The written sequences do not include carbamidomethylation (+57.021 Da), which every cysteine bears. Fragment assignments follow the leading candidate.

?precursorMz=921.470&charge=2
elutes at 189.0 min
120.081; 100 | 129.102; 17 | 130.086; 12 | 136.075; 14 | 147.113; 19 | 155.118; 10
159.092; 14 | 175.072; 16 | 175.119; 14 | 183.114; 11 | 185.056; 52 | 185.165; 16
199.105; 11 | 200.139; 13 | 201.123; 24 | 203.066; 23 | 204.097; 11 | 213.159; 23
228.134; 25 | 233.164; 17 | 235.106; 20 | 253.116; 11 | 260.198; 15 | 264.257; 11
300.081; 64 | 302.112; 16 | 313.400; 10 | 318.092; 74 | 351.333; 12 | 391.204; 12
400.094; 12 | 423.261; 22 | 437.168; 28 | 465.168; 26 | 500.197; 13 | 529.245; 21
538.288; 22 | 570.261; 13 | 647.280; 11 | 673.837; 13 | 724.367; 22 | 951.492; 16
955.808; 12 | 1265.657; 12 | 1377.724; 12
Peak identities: 147.113 -> y1, 260.198 -> y2, 423.261 -> y3, 538.288 -> y4, 724.367 -> y5, 951.492 -> y7, 203.066 -> b2, 318.092 -> b3, 129.102 -> y1-H2O, 130.086 -> y1-NH3, 185.056 -> b2-H2O, 300.081 -> b3-H2O, 175.072 -> a2, 183.114 -> internal LS-H2O, 200.139 -> internal LN-CO, 201.123 -> internal LS, 228.134 -> internal LN, 302.112 -> internal WD, 529.245 -> internal NLWD, 120.081 -> F immonium, 136.075 -> Y immonium, 159.092 -> W immonium
Potential peptides:
1. DSDFLSLLNLWDYLK (99%)
Mods: none; Monoisotopic mass: 1840.9247 Da; Bonds covered: 8 of 14; Source protein: RNA helicase (hrpA, B4ETS2); Residues: 549-563; Stretches of unproven order: D1-S2, F4-L8, N9-L10

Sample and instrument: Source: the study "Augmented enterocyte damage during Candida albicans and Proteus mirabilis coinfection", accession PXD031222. Species listed for the study: Candida albicans and Proteus mirabilis HI4320. Recorded for this sample: strain: HI4320; medium: KBM cell culture medium; treatment: none (unconditioned medium); time: 5 h. Enzyme used for proteolysis: trypsin. The data come from Q Exactive HF.